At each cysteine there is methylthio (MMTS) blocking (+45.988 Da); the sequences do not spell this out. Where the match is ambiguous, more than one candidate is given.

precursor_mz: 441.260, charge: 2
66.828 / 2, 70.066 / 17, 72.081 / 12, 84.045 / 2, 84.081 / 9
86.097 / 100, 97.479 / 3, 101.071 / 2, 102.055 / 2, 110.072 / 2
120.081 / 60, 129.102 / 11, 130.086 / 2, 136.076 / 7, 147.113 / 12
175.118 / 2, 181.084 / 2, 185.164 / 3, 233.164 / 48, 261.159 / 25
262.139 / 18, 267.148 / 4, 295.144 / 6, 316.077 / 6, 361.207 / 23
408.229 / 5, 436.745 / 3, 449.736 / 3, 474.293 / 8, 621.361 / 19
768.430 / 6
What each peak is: 72.081 = V immonium | 84.081 = K-NH3 immonium | 86.097 = L/I immonium | 120.081 = F immonium | 129.102 = y(1)-H2O | 130.086 = y(1)-NH3 | 147.113 = y(1) | 233.164 = a(2) | 261.159 = b(2) | 262.139 = y(2) | 267.148 = internal-FF-CO | 295.144 = internal-FF | 361.207 = y(3) | 408.229 = b(3) | 474.293 = y(4) | 621.361 = y(5) | 768.430 = y(6)
Best match: LFFIVDK (0.99)
Modified residues: none; Molecular formula: C45H68N8O10; Theoretical neutral mass: 880.5058 Da; Explained intensity: 87%; Bonds covered: 6 of 6; Source protein: E4 ubiquitin-protein ligase UFD2 (UFD2, P54860); Organism: Saccharomyces cerevisiae; Order taken from the database: none

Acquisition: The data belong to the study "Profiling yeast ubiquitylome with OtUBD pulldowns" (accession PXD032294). Sampled organism(s): Saccharomyces cerevisiae. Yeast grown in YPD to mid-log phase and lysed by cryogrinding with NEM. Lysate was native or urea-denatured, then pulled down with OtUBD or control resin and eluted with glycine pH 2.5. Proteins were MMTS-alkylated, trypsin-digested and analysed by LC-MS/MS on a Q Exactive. Sample conditions: material: whole cell lysate, affinity pulldown eluate; medium: YPD; time: mid-exponential phase. Protease for the digest: trypsin. Acquisition was done on Q Exactive.